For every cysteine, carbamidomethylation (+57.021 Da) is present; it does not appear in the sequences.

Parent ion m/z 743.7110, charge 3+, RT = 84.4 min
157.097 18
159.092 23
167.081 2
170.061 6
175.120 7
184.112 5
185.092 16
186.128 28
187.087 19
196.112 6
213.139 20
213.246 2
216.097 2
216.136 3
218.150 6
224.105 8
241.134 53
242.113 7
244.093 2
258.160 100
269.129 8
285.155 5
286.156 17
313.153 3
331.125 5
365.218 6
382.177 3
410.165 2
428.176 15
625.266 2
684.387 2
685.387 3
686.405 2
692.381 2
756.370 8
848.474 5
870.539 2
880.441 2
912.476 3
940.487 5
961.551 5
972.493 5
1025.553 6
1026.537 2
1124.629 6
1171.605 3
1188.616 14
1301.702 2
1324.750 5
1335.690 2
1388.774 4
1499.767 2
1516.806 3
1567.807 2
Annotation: 218.150: y(2) | 365.218: y(3) | 756.370: y(6) | 912.476: y(7) | 1025.553: y(8) | 1188.616: y(9) | 1301.702: y(10) | 1516.806: y(12) | 880.441: y(15)^2+ | 972.493: y(17)^2+ | 286.156: b(2) | 848.474: y(7)-CH4SO | 1124.629: y(9)-CH4SO | 1171.605: y(9)-NH3 | 1499.767: y(12)-NH3 | 940.487: y(17)-CH4SO^2+ | 258.160: a(2) | 157.097: int(PS-CO) | 167.081: int(PS-H2O) | 185.092: int(PS) | 216.097: int(QS) | 224.105: int(PSG-H2O) | 242.113: int(PSG) | 244.093: int(DQ) | 313.153: int(PSGA) | 331.125: int(DQS) | 428.176: int(PSGAD) | 159.092: immonium W
Peptide call: WVPSGADQSLYLRPFM[Oxidation]FAK
Probability: 99%
Competing matches: none in contention
Elemental formula: C105H153N25O27S | Calculated mass: 2228.1088 Da | Precursor mass error: +1.0 ppm | Bond coverage: 10 of 18 | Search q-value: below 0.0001 | Measured neutral mass: 2228.111 Da

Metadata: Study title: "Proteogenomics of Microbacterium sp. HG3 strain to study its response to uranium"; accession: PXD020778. Sample species: Microbacterium sp. Recorded for this sample: strain: HG3. Proteins were subjected to digestion with trypsin. The mass spectrometer was Q Exactive HF.